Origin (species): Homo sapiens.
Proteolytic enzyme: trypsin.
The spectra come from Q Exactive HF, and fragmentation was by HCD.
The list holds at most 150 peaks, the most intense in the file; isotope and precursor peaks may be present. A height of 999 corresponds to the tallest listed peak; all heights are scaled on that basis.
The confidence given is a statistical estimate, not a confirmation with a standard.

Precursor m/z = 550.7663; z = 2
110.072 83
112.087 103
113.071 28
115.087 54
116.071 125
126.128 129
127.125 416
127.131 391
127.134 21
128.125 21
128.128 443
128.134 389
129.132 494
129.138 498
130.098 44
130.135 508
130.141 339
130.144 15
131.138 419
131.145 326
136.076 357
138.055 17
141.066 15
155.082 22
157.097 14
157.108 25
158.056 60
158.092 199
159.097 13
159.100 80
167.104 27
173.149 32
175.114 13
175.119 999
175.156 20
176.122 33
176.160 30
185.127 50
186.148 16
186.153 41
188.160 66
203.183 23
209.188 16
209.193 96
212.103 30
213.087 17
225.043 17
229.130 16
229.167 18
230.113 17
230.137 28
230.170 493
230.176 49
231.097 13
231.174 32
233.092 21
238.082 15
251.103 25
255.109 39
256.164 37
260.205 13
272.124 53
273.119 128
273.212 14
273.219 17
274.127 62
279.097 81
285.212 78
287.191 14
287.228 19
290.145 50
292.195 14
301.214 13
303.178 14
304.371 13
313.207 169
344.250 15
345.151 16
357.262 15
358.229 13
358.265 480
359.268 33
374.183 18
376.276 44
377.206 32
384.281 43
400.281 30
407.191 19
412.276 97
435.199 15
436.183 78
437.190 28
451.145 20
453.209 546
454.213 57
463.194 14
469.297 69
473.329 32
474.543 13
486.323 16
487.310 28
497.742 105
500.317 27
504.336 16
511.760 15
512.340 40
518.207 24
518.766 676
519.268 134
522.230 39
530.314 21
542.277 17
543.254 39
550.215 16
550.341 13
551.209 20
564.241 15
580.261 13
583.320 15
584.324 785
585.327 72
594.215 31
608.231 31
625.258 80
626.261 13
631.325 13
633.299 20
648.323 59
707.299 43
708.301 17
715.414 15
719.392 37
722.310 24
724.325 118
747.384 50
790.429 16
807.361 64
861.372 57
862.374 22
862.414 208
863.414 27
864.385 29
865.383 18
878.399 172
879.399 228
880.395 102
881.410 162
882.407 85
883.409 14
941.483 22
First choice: [+229.1629]-M[+15.9949]VGDYDR 99%
PTMs: a TMT 6/10/11-plex tag on the N-terminus and oxidation on M1; Elemental formula: C43[13C]4H74N11[15N]O16S; Monoisotopic mass: 1099.5171 Da; Precursor error: +0.9 ppm; Matched intensity: 71%; Species: Homo sapiens; Measured neutral mass: 1099.518 Da; Order not fixed by the main ion series: G3-D4
Fragment assignments:
175.119 y1
290.145 y2
453.209 y3
625.258 y5
724.325 y6
377.206 b1
648.323 b4
157.108 y1-H2O
158.092 y1-NH3
273.119 y2-NH3
435.199 y3-H2O
436.183 y3-NH3
608.231 y5-NH3
707.299 y6-NH3
412.276 b2-CH4SO
469.297 b3-CH4SO
584.324 b4-CH4SO
747.384 b5-CH4SO
862.414 b6-CH4SO
518.766 p-CH4SO++
272.124 int VGD
451.145 int GDYD
112.087 imm(R-NH3)
136.076 imm(Y)
230.170 intact tag
126.128 reporter ion
127.125 reporter ion
127.131 reporter ion
127.134 reporter ion
128.125 reporter ion
128.128 reporter ion
128.134 reporter ion
129.132 reporter ion
129.138 reporter ion
130.135 reporter ion
130.141 reporter ion
130.144 reporter ion
131.138 reporter ion
131.145 reporter ion
159.097 y1-NH3 iso1
176.122 y1 iso1
231.174 intact tag iso1
437.190 y3-NH3 iso1
454.213 y3 iso1
519.268 p-CH4SO++ iso1
585.327 b4-CH4SO iso1
626.261 y5 iso1
708.301 y6-NH3 iso1
863.414 b6-CH4SO iso1